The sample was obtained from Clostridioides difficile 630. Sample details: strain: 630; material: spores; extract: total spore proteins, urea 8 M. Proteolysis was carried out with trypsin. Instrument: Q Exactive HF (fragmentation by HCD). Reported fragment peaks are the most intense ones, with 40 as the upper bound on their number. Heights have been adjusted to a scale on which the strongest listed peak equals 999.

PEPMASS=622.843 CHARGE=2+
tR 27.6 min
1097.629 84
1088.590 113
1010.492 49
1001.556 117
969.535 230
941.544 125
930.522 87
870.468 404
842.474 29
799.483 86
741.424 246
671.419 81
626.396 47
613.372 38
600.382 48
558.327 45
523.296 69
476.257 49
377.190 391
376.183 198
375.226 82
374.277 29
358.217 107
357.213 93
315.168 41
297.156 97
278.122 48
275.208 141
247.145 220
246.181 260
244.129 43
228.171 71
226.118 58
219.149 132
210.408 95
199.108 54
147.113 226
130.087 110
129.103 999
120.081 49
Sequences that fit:
* [Carbamidomethyl]-VSAMQASPIRK (85%)
Modified residues: carbamidomethylation on the N-terminus; Monoisotopic mass: 1243.6707 Da; Intensity explained: 38%; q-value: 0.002; Protein: Aminotransferase (aspB, Q18BK6); Protein positions: 7-17; Protein's organism: Clostridioides difficile; Residues the ladder does not order: S7-R10
Identified fragments:
* 129.103 = a1
* 130.087 = y1-NH3
* 147.113 = y1
* 226.118 = b2-H2O
* 244.129 = b2
* 297.156 = b3-H2O
* 315.168 = b3
* 600.382 = y5
* 671.419 = y6
* 799.483 = y7
* 930.522 = y8
* 1001.556 = y9
* 1088.590 = y10